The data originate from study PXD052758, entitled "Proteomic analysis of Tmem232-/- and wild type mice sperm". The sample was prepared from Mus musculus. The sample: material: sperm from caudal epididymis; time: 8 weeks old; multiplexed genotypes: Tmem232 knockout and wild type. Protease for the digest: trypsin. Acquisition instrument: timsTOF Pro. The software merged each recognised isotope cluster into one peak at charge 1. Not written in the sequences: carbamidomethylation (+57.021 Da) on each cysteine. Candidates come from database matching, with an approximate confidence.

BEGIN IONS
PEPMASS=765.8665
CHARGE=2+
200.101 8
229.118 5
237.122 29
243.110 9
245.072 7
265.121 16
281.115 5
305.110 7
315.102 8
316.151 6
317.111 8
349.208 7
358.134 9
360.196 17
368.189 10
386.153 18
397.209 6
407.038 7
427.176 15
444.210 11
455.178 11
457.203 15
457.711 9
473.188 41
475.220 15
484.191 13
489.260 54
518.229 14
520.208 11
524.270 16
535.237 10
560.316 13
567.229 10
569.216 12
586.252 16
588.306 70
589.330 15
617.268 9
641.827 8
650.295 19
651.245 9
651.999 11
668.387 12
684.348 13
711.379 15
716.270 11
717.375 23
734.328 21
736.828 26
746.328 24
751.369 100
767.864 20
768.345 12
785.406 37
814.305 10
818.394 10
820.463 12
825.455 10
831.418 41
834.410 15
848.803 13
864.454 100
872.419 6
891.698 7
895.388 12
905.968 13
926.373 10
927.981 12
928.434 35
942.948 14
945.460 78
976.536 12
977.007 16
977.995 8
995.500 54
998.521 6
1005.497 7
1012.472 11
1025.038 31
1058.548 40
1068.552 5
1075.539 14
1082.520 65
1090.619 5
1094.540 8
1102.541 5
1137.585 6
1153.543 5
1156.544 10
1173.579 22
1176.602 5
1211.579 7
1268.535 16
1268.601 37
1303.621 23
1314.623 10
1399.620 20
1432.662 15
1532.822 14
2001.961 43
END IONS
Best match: DLEDLNNEVNEVK - confident
Modifications: none
Chemical formula: C63H103N17O27
Mass error: -1.6 ppm
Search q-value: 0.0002
Protein: Dynein, axonemal, heavy chain 6 (Dnah6, E9Q0B6)
Position in protein: 807-819
Precursor neutral mass: 1529.718 Da
Fragment matches: b2 (229.118), internal-NNE (358.134), b4-H2O (455.178), internal-DLNN (457.203), b4 (473.188), y4 (489.260), y6 (717.375), y7 (831.418), b8-NH3 (926.373), y8-NH3 (928.434), y8 (945.460), y9 (1058.548), y10-NH3 (1156.544), y10 (1173.579), b11-NH3 (1268.535)